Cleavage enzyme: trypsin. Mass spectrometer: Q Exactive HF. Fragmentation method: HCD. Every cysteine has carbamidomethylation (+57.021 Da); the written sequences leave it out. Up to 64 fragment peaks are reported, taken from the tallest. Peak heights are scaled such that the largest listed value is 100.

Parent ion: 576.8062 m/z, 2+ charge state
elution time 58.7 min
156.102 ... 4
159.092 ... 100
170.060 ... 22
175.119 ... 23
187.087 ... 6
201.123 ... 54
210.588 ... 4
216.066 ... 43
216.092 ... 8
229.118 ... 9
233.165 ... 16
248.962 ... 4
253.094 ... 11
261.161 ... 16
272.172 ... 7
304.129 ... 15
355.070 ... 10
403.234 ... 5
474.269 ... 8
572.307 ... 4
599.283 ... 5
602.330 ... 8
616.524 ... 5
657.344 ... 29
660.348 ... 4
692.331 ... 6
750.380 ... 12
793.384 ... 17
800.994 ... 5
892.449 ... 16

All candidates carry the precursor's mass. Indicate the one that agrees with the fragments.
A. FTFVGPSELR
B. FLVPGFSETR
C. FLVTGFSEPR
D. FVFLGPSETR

C; FLVTGFSEPR.

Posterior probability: 0.99
Assignments: 175.119 -> y1, 272.172 -> y2, 692.331 -> y6, 793.384 -> y7, 892.449 -> y8, 261.161 -> b2, 233.165 -> a2